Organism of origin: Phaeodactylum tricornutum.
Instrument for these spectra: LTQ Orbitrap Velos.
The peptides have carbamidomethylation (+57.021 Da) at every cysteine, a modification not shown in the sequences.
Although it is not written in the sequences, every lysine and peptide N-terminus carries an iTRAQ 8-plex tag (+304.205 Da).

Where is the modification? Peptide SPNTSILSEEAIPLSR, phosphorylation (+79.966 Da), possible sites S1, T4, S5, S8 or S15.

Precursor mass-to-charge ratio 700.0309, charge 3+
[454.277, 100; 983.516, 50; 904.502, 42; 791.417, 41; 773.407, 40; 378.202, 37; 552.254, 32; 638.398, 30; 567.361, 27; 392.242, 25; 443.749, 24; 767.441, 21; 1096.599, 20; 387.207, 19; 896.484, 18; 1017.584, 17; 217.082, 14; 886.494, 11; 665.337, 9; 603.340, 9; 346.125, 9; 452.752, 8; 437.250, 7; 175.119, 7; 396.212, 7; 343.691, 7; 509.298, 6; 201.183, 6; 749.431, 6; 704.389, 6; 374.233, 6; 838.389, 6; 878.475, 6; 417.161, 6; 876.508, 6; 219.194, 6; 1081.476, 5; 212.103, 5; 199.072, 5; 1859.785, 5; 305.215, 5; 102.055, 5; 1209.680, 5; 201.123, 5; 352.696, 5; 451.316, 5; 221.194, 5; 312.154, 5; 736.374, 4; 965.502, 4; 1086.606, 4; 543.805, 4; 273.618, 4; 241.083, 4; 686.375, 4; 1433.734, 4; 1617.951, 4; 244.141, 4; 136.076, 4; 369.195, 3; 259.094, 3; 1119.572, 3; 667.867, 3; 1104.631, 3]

It sits on S15: SPNTSILSEEAIPLS(+79.97)R. y4+ at 552.254, y5+ at 665.337 and y6+ at 736.374: consistent with S15, not with S8. For y4+ at 552.254, b5+ at 791.417 and b6+ at 904.502, S15 gives a match and placement on S5 gives none. Compatible with y4+ at 552.254, b5+ at 791.417 and b6+ at 904.502: S15. Not compatible: T4.

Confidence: 99%
Assignments: 454.277 y4-H3PO4+; 983.516 y9-H3PO4+; 904.502 b6+; 791.417 b5+; 773.407 b5-H2O+; 552.254 y4+; 638.398 y6-H3PO4+; 567.361 y5-H3PO4+; 392.242 b1+; 767.441 y7-H3PO4+; 1096.599 y10-H3PO4+; 896.484 y8-H3PO4+; 1017.584 b7+; 217.082 int. SE; 886.494 b6-H2O+; 665.337 y5+; 603.340 b3+; 346.125 int. SEE; 175.119 y1+; 704.389 b4+; 417.161 int. SEEA; 876.508 a6+; 212.103 int. PN; 199.072 int. SE-H2O; 305.215 whole tag; 102.055 imm(E); 1209.680 y11-H3PO4+; 201.123 int. SI; 736.374 y6+; 1086.606 b8-H2O+; 241.083 int. EE-H2O; 686.375 b4-H2O+; 1433.734 b11+; 244.141 y2-H3PO4+; 259.094 int. EE